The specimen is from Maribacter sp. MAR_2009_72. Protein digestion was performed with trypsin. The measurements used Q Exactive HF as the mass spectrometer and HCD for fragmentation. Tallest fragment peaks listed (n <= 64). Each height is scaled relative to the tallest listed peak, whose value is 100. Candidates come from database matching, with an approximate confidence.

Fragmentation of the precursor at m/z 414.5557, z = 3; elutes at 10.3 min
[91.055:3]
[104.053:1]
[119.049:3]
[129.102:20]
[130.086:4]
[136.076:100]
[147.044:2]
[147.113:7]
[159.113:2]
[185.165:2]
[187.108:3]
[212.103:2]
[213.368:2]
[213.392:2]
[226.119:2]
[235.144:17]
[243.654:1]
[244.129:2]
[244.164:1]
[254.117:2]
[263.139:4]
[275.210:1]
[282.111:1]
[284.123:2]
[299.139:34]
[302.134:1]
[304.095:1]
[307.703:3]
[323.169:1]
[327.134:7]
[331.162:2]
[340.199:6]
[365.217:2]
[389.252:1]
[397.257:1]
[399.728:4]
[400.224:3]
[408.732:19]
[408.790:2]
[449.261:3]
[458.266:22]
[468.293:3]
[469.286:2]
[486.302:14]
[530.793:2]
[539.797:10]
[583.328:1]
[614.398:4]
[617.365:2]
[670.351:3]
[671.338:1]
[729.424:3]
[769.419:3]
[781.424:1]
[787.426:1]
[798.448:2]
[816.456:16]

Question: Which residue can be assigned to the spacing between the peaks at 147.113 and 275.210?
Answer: The spacing comes out at 128.097. That corresponds to lysine (K), residue mass 128.095.

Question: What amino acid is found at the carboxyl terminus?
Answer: Lysine, K.

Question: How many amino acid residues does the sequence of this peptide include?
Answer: 10 residues long.

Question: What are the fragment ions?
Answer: 129.102 is y1-H2O, 130.086 is y1-NH3, 136.076 is immonium Y, 147.113 is y1, 159.113 is internal VS-CO, 187.108 is internal VS, 212.103 is internal PN, 235.144 is y4-NH3++, 243.654 is y4++, 244.129 is internal DK, 263.139 is internal YV, 275.210 is y2, 284.123 is internal VSD-H2O, 299.139 is a2, 302.134 is internal VSD, 307.703 is y5++, 327.134 is b2, 331.162 is internal SDK, 340.199 is internal KPN, 365.217 is y6++, 389.252 is y3, 399.728 is y7-H2O++, 408.732 is y7++, 449.261 is y8-H2O++, 458.266 is y8++, 468.293 is y4-H2O, 486.302 is y4, 530.793 is y9-H2O++, 539.797 is y9++, 614.398 is y5, 729.424 is y6, 798.448 is y7-H2O, 816.456 is y7

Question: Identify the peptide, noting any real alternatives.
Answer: YYVSDKPNKK (confidence 99%)

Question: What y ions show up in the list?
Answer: y1, y2, y3, y4, y5, y6, y7, y8 and y9.

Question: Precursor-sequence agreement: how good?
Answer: The calculated m/z is 414.5557, so the error is +0.1 ppm.

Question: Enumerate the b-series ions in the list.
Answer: b2.

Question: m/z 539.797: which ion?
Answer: It is y9++ at m/z 539.797: the last 9 residues (YVSDKPNKK), charge 2+.